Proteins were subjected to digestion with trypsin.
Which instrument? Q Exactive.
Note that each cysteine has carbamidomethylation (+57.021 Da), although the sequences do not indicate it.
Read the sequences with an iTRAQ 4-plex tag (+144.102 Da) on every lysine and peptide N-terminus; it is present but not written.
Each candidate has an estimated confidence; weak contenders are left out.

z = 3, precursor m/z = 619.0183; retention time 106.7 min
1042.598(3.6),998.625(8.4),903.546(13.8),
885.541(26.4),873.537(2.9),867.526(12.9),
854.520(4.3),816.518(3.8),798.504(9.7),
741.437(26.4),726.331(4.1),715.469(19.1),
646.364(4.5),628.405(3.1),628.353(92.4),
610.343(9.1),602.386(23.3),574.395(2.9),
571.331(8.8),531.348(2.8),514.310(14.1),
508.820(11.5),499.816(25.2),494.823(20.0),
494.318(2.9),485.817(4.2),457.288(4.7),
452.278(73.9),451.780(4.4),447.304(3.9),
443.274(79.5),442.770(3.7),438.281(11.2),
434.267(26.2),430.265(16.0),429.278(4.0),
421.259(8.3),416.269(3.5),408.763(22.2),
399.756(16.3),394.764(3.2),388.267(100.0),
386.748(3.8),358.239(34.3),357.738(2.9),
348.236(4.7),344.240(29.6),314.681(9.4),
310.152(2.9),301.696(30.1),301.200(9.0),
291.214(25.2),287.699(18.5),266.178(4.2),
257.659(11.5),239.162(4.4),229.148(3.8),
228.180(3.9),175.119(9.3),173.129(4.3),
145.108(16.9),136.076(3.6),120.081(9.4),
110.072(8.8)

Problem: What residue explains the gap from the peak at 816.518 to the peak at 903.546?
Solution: The spacing comes out at 87.028. That corresponds to serine (S), residue mass 87.032.

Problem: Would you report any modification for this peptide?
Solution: Yes, specifically phosphorylation on S12.

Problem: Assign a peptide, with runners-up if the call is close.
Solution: NKAITSLLGGGS(ph)PK
Confidence: 99%
Other possibilities: n/a

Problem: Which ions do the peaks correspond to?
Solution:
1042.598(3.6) [y10-98],998.625(8.4) [b7-18],903.546(13.8) [b6],
885.541(26.4) [b6-18],873.537(2.9) [none],867.526(12.9) [none],
854.520(4.3) [y8-98],816.518(3.8) [b5],798.504(9.7) [b5-18],
741.437(26.4) [y7-98],726.331(4.1) [y6],715.469(19.1) [b4],
646.364(4.5) [none],628.405(3.1) [none],628.353(92.4) [y6-98],
610.343(9.1) [none],602.386(23.3) [b3],574.395(2.9) [a3],
571.331(8.8) [y5-98],531.348(2.8) [b2],514.310(14.1) [y4-98],
508.820(11.5) [b7(2+)],499.816(25.2) [b7-18(2+)],494.823(20.0) [none],
494.318(2.9) [none],485.817(4.2) [none],457.288(4.7) [y3-98],
452.278(73.9) [b6(2+)],451.780(4.4) [none],447.304(3.9) [none],
443.274(79.5) [b6-18(2+)],442.770(3.7) [none],438.281(11.2) [none],
434.267(26.2) [none],430.265(16.0) [none],429.278(4.0) [none],
421.259(8.3) [none],416.269(3.5) [none],408.763(22.2) [b5(2+)],
399.756(16.3) [b5-18(2+)],394.764(3.2) [none],388.267(100.0) [y2],
386.748(3.8) [none],358.239(34.3) [b4(2+)],357.738(2.9) [none],
348.236(4.7) [none],344.240(29.6) [int(KA)],314.681(9.4) [y6-98(2+)],
310.152(2.9) [none],301.696(30.1) [b3(2+)],301.200(9.0) [none],
291.214(25.2) [y1],287.699(18.5) [none],266.178(4.2) [b2(2+)],
257.659(11.5) [y4-98(2+)],239.162(4.4) [none],229.148(3.8) [y3-98(2+)],
228.180(3.9) [none],175.119(9.3) [none],173.129(4.3) [none],
145.108(16.9) [cleaved tag],136.076(3.6) [none],120.081(9.4) [none],
110.072(8.8) [none]

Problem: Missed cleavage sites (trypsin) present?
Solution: No cut occurred after K2, so the count is 1.

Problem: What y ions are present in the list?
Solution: y1, y2 and y6.